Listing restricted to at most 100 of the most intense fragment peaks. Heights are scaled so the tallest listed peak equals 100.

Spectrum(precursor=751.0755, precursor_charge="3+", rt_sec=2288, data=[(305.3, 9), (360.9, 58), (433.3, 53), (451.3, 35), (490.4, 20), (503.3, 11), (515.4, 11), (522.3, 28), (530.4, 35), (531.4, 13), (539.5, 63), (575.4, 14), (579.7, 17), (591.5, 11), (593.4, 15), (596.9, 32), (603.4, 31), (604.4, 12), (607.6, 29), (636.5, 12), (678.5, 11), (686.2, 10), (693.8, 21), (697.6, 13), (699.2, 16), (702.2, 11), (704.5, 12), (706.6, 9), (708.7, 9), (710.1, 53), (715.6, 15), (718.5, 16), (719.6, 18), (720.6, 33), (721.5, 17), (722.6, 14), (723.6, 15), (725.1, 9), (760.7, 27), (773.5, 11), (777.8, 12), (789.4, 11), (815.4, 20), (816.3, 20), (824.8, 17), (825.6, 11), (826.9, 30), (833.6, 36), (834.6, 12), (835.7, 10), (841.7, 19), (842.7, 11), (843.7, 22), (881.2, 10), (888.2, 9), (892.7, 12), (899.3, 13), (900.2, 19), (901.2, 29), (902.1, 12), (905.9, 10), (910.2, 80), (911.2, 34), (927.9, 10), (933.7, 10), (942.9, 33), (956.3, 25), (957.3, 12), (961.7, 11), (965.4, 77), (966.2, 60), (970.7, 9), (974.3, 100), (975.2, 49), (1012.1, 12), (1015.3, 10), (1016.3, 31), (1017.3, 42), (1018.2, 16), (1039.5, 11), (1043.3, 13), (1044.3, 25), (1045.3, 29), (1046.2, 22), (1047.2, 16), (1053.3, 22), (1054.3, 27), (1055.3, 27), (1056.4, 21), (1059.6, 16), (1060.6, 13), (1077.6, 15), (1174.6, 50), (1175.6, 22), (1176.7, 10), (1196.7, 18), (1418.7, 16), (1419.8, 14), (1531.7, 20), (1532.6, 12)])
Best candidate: [iTRAQ8plex]-QGIETPEDQNDLRK[iTRAQ8plex]
Match probability: 0.99
Chemical formula: C81[13C]14H159N27[15N]2O33
Matched intensity: 38%
Bond coverage: 10 of 13
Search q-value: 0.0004
Neutral mass: 2250.205 Da
Interpreted peaks:
  360.9 y3++
  433.3 b1
  451.3 y1
  490.4 b2
  530.4 b7++
  539.5 y6++
  575.4 a3
  596.9 y7++
  603.4 b3
  604.4 b3 isotope
  607.6 y2
  704.5 a4
  710.1 y9++
  720.6 y3
  721.5 y3 isotope
  760.7 y10++
  833.6 b5
  834.6 b5 isotope
  901.2 b13++ or y13-H2O++
  910.2 y13++
  1059.6 b7
  1060.6 b7 isotope
  1077.6 y6
  1174.6 b8
  1175.6 b8 isotope
  1418.7 y9
  1419.8 y9 isotope
  1531.7 b11
  1532.6 b11 isotope

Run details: Sampled organism(s): Rattus rattus. The protease here was trypsin. Measured on LTQ Orbitrap Velos (CID). Expect fragment mass errors of up to 0.5 m/z.